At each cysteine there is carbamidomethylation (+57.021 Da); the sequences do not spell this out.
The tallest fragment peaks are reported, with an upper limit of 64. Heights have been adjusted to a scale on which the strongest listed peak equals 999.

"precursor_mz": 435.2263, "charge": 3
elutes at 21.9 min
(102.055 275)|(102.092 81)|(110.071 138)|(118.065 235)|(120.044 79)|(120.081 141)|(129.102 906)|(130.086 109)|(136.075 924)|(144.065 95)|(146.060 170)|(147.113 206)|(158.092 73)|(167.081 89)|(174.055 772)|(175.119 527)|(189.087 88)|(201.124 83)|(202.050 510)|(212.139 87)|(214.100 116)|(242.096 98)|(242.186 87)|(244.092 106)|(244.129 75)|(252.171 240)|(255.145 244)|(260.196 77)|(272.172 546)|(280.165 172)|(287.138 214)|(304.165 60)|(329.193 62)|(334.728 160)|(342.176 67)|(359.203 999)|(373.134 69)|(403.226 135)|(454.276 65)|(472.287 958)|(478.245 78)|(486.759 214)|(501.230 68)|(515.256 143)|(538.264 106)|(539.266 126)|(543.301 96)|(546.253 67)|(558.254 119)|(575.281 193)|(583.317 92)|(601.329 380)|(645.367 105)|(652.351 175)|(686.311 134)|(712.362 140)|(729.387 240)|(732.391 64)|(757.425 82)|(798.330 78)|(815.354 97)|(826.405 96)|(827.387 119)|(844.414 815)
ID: W(+31.99)LKDQELSPR [0.90]
Modified residues: dioxidation on W1 | Formula: C57H90N16O19 | Matched intensity: 51% | Bonds covered: 9 of 9 | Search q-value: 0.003 | Organism: Homo sapiens | Neutral mass: 1302.657 Da | Residues whose order the peaks leave open: none
Interpreted peaks:
- immonium E, 102.055
- y1-NH3, 158.092
- y1, 175.119
- int(LS), 201.124
- int(LK), 242.186
- int(DQ), 244.092
- int(KD), 244.129
- y2-NH3, 255.145
- y2, 272.172
- a2, 304.165
- y3-NH3, 342.176
- y3, 359.203
- int(DQE), 373.134
- y4-H2O, 454.276
- y4, 472.287
- y8-NH3(2+), 478.245
- y8(2+), 486.759
- int(KDQE), 501.230
- y9(2+), 543.301
- b4-NH3, 558.254
- b4, 575.281
- y5-H2O, 583.317
- y5, 601.329
- b5-NH3, 686.311
- y6-NH3, 712.362
- y6, 729.387
- b6-NH3, 815.354
- y7-H2O, 826.405
- y7-NH3, 827.387
- y7, 844.414

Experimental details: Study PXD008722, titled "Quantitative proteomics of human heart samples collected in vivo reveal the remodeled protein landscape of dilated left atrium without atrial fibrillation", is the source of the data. Species: Homo sapiens. Experimental condition: material: right atrium biopsy; clinical group: mitral valve regurgitation; fraction: 12. The protein sample was treated with trypsin for digestion. Mass spectrometer Q Exactive, fragmentation HCD.